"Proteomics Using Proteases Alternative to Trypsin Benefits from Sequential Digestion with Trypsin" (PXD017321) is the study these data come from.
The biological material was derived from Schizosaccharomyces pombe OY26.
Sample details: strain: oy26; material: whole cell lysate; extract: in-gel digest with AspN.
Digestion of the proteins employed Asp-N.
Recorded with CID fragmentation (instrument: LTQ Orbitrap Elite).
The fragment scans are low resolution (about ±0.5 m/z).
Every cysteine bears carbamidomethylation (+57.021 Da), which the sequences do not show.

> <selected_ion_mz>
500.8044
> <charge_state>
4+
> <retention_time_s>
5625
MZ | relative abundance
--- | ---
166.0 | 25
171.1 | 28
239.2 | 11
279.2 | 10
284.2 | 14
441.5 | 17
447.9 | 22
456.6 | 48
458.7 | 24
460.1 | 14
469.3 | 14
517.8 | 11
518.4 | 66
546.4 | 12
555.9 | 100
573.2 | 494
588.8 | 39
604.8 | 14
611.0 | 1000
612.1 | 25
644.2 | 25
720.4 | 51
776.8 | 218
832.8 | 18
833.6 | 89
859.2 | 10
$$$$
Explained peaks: 166.0 [y1]; 720.4 [y6]; 573.2 [y14^3]; 611.0 [y15^3]; 171.1 [b2]; 284.2 [b3]
Interpretation: AVIPIEERKFPKTLVLF
Confidence in the match: 99%
Not ruled out: none found
Mods: none
Bonds covered: 4 of 16
Protein's organism: Schizosaccharomyces pombe
Order taken from the database: A1-V2, P4-P11, K12-L16